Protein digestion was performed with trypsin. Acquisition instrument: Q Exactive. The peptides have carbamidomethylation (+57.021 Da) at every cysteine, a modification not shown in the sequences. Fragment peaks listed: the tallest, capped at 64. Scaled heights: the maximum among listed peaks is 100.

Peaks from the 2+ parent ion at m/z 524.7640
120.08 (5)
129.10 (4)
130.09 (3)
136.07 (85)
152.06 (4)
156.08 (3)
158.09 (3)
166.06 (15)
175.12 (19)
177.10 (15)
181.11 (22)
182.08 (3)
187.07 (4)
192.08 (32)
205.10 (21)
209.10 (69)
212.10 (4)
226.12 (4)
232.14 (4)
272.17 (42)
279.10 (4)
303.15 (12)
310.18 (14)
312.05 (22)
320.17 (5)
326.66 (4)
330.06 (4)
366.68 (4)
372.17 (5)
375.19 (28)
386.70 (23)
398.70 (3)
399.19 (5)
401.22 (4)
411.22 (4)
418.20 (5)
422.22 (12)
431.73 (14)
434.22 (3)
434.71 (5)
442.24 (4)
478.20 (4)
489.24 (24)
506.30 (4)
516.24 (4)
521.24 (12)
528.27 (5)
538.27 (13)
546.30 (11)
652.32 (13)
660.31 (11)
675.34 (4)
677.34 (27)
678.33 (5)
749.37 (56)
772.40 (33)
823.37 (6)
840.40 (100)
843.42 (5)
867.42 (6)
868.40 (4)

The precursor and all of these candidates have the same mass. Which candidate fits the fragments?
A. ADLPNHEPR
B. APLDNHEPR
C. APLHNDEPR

ADLPNHEPR, choice A. Compare the matched b and y ions: 11 for A, 7 for B and 5 for C.

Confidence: 0.99
Marked peaks: [(158.09, "y1-NH3"), (175.12, "y1"), (187.07, "b2"), (272.17, "y2"), (326.66, "y5++"), (366.68, "y6-NH3++"), (375.19, "y6++"), (401.22, "y3"), (431.73, "y7++"), (478.20, "int PNHE"), (489.24, "y8++"), (516.24, "parent-NH3++"), (538.27, "y4"), (652.32, "y5"), (749.37, "y6")]